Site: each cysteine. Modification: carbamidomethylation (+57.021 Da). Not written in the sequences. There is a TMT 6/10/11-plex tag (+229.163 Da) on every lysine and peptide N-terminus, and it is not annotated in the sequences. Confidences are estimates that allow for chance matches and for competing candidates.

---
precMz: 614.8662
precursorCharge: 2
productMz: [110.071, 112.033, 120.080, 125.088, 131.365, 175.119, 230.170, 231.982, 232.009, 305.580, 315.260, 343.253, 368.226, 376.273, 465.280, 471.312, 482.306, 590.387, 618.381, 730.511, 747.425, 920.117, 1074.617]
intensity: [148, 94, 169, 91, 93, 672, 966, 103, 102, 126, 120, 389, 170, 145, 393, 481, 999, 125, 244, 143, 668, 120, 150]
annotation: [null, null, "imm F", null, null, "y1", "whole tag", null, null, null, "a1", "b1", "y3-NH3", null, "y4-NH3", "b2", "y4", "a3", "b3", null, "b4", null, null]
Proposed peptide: LQFEPPLR
Certainty: 95%
Mods: only the fixed ones
Chemical formula: C55[13C]4H94N13[15N]O14
Mass error: -0.0 ppm
Matched intensity: 80%
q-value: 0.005
Protein: Mitogen-activated protein kinase kinase kinase kinase 5 (MAP4K5, Q9Y4K4)
Protein's organism: Homo sapiens

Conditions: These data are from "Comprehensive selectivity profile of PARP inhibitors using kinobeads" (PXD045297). Sample origin: Homo sapiens. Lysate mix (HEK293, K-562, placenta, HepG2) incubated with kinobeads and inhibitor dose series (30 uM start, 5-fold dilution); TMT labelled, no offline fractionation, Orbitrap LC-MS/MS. Experimental condition: material: lysate mix of HEK293, K-562, HepG2 cells and placenta; method: kinobeads pull-down, TMT labelled. Protein cleavage by trypsin.